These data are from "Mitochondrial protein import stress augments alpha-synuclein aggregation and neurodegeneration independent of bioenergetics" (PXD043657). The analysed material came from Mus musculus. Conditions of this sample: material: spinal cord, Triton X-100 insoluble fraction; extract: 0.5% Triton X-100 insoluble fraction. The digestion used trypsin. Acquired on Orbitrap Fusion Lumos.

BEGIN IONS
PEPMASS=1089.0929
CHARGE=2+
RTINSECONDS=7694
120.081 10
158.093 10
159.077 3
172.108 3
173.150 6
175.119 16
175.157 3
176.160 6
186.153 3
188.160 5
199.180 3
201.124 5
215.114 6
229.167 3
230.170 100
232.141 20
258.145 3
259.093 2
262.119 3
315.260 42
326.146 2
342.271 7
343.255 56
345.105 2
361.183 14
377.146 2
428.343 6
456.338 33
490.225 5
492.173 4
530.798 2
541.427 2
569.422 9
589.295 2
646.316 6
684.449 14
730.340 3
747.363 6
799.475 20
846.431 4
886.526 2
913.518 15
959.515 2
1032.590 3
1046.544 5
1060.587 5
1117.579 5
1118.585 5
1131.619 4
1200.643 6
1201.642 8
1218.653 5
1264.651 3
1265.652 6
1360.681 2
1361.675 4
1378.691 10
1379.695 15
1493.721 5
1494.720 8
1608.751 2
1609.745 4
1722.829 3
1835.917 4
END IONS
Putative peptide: [TMT6plex]-ILLDDNFASIVTGVEEGR, secure
Mods: a TMT 6/10/11-plex tag on the N-terminus | Matched intensity: 90% | Bonds covered: 17 of 17 | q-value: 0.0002 | Neutral mass: 2176.171 Da | Peptide ends: one end was not made by the enzyme
Annotation:
ion	m/z
Imm-F	120.081
y1-NH3	158.093
internal AS	159.077
y1	175.119
internal SI	201.124
y2-NH3	215.114
whole tag	230.170
y2	232.141
internal VTG	258.145
internal EE	259.093
internal NF	262.119
a1	315.260
b1	343.255
internal DDN	345.105
y3	361.183
internal DNF	377.146
a2	428.343
b2	456.338
y4	490.225
internal DDNF	492.173
a3	541.427
b3	569.422
y5	589.295
y6	646.316
b4	684.449
y7-NH3	730.340
y7	747.363
b5	799.475
y8	846.431
b6	913.518
y9	959.515
a7	1032.590
y10	1046.544
b7	1060.587
y11	1117.579
y11 M+1	1118.585
b8	1131.619
b9-H2O	1200.643
b9-H2O M+1	1201.642
b9	1218.653
y12	1264.651
y13-H2O	1360.681
y13-NH3	1361.675
y13	1378.691
y13 M+1	1379.695
y14	1493.721
y14 M+1	1494.720
y15	1608.751
y15 M+1	1609.745